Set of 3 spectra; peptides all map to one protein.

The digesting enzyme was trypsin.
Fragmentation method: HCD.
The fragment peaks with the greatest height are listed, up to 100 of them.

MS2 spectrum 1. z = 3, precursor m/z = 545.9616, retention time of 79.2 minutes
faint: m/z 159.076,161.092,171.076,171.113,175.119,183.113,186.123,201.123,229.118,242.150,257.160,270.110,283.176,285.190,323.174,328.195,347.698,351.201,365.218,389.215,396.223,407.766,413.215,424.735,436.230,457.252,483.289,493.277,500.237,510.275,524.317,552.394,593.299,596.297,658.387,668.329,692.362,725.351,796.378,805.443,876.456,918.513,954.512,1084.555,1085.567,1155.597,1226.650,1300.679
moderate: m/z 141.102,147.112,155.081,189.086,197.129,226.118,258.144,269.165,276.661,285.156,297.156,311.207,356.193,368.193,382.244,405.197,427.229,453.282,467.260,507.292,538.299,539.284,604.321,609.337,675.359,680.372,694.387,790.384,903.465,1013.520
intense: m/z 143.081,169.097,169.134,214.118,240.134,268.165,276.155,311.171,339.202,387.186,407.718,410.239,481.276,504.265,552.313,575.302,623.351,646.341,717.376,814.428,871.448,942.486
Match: AAAPVAAAAAGPAAAVEEK, probability 99%
Peak identities:
141.102,internal AP-CO
143.081,b2
147.112,y1
155.081,internal GP
169.097,internal AP
169.134,internal PV-CO
171.113,internal VA
186.123,a3
197.129,internal PV
201.123,internal VE-CO
214.118,b3
226.118,internal AGP
229.118,internal VE
240.134,internal AAP
242.150,internal VAA
258.144,y2-H2O
268.165,internal APV
276.155,y2
283.176,a4
285.156,internal AAAA
297.156,internal AAGP
311.171,b4
339.202,internal AAPV
382.244,a5
387.186,y3-H2O
405.197,y3
407.718,y8 2+
410.239,b5
436.230,y9 2+
453.282,a6
481.276,b6
504.265,y4
524.317,a7
539.284,internal PAAAVE
552.313,b7
575.302,y5
623.351,b8
646.341,y6
694.387,b9
717.376,y7
814.428,y8
871.448,y9
942.486,y10
1013.520,y11
1084.555,y12
1085.567,y12 iso1
1155.597,y13

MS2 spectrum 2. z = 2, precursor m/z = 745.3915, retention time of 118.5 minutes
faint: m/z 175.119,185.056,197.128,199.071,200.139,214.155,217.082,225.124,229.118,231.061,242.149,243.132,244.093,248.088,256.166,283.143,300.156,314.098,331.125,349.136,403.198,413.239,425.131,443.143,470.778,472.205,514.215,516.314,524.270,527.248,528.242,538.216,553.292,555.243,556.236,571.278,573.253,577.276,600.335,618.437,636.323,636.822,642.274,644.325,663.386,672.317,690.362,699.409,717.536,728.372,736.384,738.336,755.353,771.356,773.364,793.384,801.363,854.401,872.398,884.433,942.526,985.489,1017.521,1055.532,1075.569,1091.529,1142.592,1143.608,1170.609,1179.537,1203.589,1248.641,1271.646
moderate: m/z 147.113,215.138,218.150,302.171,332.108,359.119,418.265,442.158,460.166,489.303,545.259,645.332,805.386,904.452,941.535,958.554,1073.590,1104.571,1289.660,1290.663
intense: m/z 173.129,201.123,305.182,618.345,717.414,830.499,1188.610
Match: SLTN(deam)DQIVEALSAK, probability 99%
Peak identities:
147.113,y1
173.129,a2
197.128,internal LT-H2O
199.071,internal TN(deam)-H2O
200.139,y2-H2O
201.123,b2
214.155,internal QI-CO
215.138,internal LT
217.082,internal TN(deam)
218.150,y2
229.118,internal VE
231.061,internal N(deam)D
242.149,internal QI
244.093,internal DQ
300.156,internal VEA
302.171,b3
305.182,y3
314.098,internal TN(deam)D-H2O
332.108,internal TN(deam)D
359.119,internal N(deam)DQ
413.239,internal IVEA
418.265,y4
460.166,internal TN(deam)DQ
470.778,y9-H2O 2+
472.205,internal N(deam)DQI
489.303,y5
514.215,b5-H2O
600.335,y6-H2O
618.345,y6
636.323,y12-H2O 2+
636.822,y12-NH3 2+
642.274,b6-H2O
645.332,y12 2+
699.409,y7-H2O
717.414,y7
736.384,precursor-H2O 2+
755.353,b7-H2O
773.364,b7
830.499,y8
941.535,y9-NH3
958.554,y9
1073.590,y10
1170.609,y11-H2O
1188.610,y11
1271.646,y12-H2O
1289.660,y12
1290.663,y12 iso1

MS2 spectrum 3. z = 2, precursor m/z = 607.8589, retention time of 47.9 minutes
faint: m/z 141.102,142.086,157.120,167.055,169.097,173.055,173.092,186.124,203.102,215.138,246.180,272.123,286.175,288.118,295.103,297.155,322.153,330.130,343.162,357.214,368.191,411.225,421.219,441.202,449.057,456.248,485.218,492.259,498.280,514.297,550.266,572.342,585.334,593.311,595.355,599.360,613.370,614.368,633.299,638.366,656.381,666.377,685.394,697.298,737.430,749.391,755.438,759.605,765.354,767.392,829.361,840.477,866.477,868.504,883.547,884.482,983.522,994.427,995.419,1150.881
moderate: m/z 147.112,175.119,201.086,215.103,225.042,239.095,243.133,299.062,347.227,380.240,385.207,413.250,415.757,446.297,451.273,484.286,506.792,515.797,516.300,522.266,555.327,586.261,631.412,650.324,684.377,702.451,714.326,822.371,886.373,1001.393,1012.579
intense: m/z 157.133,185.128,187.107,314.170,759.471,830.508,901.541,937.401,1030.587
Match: ALEAAGAK(cam)VTVK, probability 90%
Peak identities:
147.112,y1
157.133,a2
173.092,internal EA-CO
185.128,b2
201.086,internal EA
215.138,internal LE-CO
243.133,internal LE
246.180,y2
272.123,internal EAA
286.175,a3
314.170,b3
347.227,y3
357.214,a4
380.240,y7 2+
385.207,b4
413.250,internal GAK(cam)V
415.757,y8 2+
446.297,y4
451.273,y9 2+
456.248,b5
506.792,y10-H2O 2+
515.797,y10 2+
516.300,y10 2+ iso1
572.342,y11 2+
631.412,y5
702.451,y6
759.471,y7
830.508,y8
901.541,y9
1012.579,y10-H2O
1030.587,y10

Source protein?
Large ribosomal subunit protein bL12 (rplL, Q6MJ06, Bdellovibrio bacteriovorus).

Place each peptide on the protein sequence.
SLTNDQIVEALSAK (2-15), AAAPVAAAAAGPAAAVEEK (35-53), ALEAAGAKVTVK (111-122).

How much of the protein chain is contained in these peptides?
That is 45 of 122 residues, so 37%.